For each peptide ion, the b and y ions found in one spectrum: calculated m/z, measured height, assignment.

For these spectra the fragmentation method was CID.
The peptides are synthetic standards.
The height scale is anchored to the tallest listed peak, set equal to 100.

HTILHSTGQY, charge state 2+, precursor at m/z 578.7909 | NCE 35
ion 182.081: 1 (y_1)
ion 239.114: 12 (b_2)
ion 310.140: 3 (y_2)
ion 352.198: 2 (b_3)
ion 367.161: 4 (y_3)
ion 395.714: 1 (b_7++)
ion 424.225: 8 (b_8++)
ion 465.282: 21 (b_4)
ion 468.209: 5 (y_4)
ion 488.254: 100 (b_9++)
ion 555.241: 18 (y_5)
ion 602.341: 18 (b_5)
ion 689.373: 8 (b_6)
ion 692.300: 13 (y_6)
ion 790.421: 6 (b_7)
ion 805.384: 7 (y_7)
ion 847.442: 8 (b_8)
ion 918.468: 25 (y_8)
ion 975.501: 3 (b_9)
ion 1019.516: 14 (y_9)

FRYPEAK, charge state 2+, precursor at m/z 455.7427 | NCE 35
ion 147.113: 5 (y_1)
ion 218.150: 45 (y_2)
ion 304.177: 4 (b_2)
ion 347.193: 1 (y_3)
ion 382.208: 2 (y_6++)
ion 444.245: 2 (y_4)
ion 467.240: 3 (b_3)
ion 607.309: 4 (y_5)
ion 693.336: 100 (b_5)
ion 764.373: 25 (b_6)

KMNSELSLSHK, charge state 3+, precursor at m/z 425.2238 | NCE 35
ion 147.113: 4 (y_1)
ion 242.648: 9 (y_4++)
ion 260.143: 2 (b_2)
ion 284.172: 3 (y_2)
ion 286.164: 34 (y_5++)
ion 295.634: 3 (b_5++)
ion 342.706: 94 (y_6++)
ion 352.176: 2 (b_6++)
ion 371.204: 33 (y_3)
ion 374.186: 3 (b_3)
ion 395.692: 10 (b_7++)
ion 407.227: 13 (y_7++)
ion 450.743: 1 (y_8++)
ion 452.234: 1 (b_8++)
ion 461.218: 5 (b_4)
ion 484.288: 32 (y_4)
ion 507.764: 21 (y_9++)
ion 564.279: 23 (b_10++)
ion 571.320: 80 (y_5)
ion 573.285: 100 (y_10++)
ion 590.260: 46 (b_5)
ion 684.404: 15 (y_6)
ion 703.344: 14 (b_6)
ion 790.376: 6 (b_7)
ion 900.479: 2 (y_8)

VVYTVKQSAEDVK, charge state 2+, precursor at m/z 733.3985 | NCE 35
ion 246.181: 19 (y_2)
ion 345.713: 9 (b_6++)
ion 361.208: 6 (y_3)
ion 362.207: 4 (b_3)
ion 452.740: 4 (y_8++)
ion 463.255: 10 (b_4)
ion 490.251: 5 (y_4)
ion 502.275: 6 (y_9++)
ion 552.798: 12 (y_10++)
ion 553.298: 4 (b_10++)
ion 561.288: 9 (y_5)
ion 562.324: 7 (b_5)
ion 610.812: 9 (b_11++)
ion 634.330: 100 (y_11++)
ion 648.320: 27 (y_6)
ion 660.346: 5 (b_12++)
ion 683.864: 18 (y_12++)
ion 690.419: 2 (b_6)
ion 776.378: 26 (y_7)
ion 818.477: 11 (b_7)
ion 904.473: 69 (y_8)
ion 905.509: 29 (b_8)
ion 976.546: 4 (b_9)
ion 1003.542: 23 (y_9)
ion 1104.589: 21 (y_10)
ion 1105.589: 14 (b_10)
ion 1220.616: 59 (b_11)
ion 1267.653: 18 (y_11)
ion 1319.684: 11 (b_12)

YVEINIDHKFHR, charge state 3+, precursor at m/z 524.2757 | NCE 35
ion 263.139: 13 (b_2)
ion 362.704: 4 (y_5++)
ion 392.182: 3 (b_3)
ion 420.217: 1 (y_6++)
ion 459.246: 1 (y_3)
ion 476.759: 1 (y_7++)
ion 492.743: 2 (b_8++)
ion 505.266: 12 (b_4)
ion 533.781: 8 (y_8++)
ion 587.341: 4 (y_4)
ion 590.323: 15 (y_9++)
ion 654.844: 100 (y_10++)
ion 698.854: 1 (b_11++)
ion 704.378: 20 (y_11++)
ion 724.400: 2 (y_5)

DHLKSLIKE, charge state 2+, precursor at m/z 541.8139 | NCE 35
ion 251.665: 7 (y_4++)
ion 253.093: 26 (b_2)
ion 276.155: 18 (y_2)
ion 359.229: 3 (y_6++)
ion 366.177: 20 (b_3)
ion 389.239: 4 (y_3)
ion 404.240: 3 (b_7++)
ion 415.771: 2 (y_7++)
ion 468.287: 53 (b_8++)
ion 484.300: 100 (y_8++)
ion 494.272: 7 (b_4)
ion 502.324: 13 (y_4)
ion 581.304: 4 (b_5)
ion 589.356: 14 (y_5)
ion 694.388: 9 (b_6)
ion 717.451: 23 (y_6)
ion 807.472: 55 (b_7)
ion 830.535: 23 (y_7)
ion 935.567: 2 (b_8)

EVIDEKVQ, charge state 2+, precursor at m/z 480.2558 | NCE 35
ion 147.076: 8 (y_1)
ion 229.118: 27 (b_2)
ion 246.145: 7 (y_2)
ion 342.202: 7 (b_3)
ion 357.687: 15 (b_6++)
ion 366.200: 98 (y_6++)
ion 374.240: 70 (y_3)
ion 415.735: 2 (y_7++)
ion 457.229: 4 (b_4)
ion 503.282: 31 (y_4)
ion 586.272: 2 (b_5)
ion 618.309: 100 (y_5)
ion 731.393: 46 (y_6)
ion 813.435: 4 (b_7)

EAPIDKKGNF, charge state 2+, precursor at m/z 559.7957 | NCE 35
ion 280.129: 1 (y_2)
ion 459.756: 100 (y_8++)
ion 465.246: 2 (y_4)
ion 477.256: 7 (b_9++)
ion 495.274: 13 (y_9++)
ion 593.341: 9 (y_5)
ion 708.367: 9 (y_6)
ion 821.452: 4 (y_7)
ion 918.504: 7 (y_8)

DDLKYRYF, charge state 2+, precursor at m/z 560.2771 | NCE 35
ion 231.061: 2 (b_2)
ion 318.155: 1 (b_5++)
ion 329.150: 3 (y_2)
ion 344.145: 2 (b_3)
ion 388.708: 12 (y_5++)
ion 396.206: 4 (b_6++)
ion 445.250: 100 (y_6++)
ion 472.240: 2 (b_4)
ion 477.738: 6 (b_7++)
ion 485.251: 11 (y_3)
ion 502.764: 17 (y_7++)
ion 635.304: 4 (b_5)
ion 648.314: 73 (y_4)
ion 776.409: 26 (y_5)
ion 791.405: 5 (b_6)
ion 889.493: 3 (y_6)

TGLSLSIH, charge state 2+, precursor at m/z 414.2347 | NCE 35
ion 156.077: 13 (y_1)
ion 159.076: 16 (b_2)
ion 235.142: 1 (y_4++)
ion 269.161: 3 (y_2)
ion 272.160: 29 (b_3)
ion 335.200: 22 (y_6++)
ion 356.193: 24 (y_3)
ion 359.193: 13 (b_4)
ion 469.277: 35 (y_4)
ion 472.277: 7 (b_5)
ion 556.309: 100 (y_5)
ion 669.393: 32 (y_6)
ion 672.393: 1 (b_7)
ion 726.414: 6 (y_7)

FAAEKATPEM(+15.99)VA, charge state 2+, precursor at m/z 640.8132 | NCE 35
ion 189.123: 2 (y_2)
ion 219.113: 4 (b_2)
ion 290.150: 2 (b_3)
ion 336.159: 2 (y_3)
ion 408.716: 8 (b_8++)
ion 419.193: 4 (b_4)
ion 473.237: 9 (b_9++)
ion 496.242: 2 (y_9++)
ion 531.760: 10 (y_10++)
ion 547.287: 58 (b_5)
ion 562.254: 100 (y_5)
ion 567.279: 2 (y_11++)
ion 596.289: 94 (b_11++)
ion 618.325: 18 (b_6)
ion 663.302: 10 (y_6)
ion 719.372: 97 (b_7)
ion 734.339: 5 (y_7)
ion 862.434: 4 (y_8)
ion 945.468: 5 (b_9)
ion 991.477: 4 (y_9)
ion 1062.514: 9 (y_10)
ion 1092.503: 11 (b_10)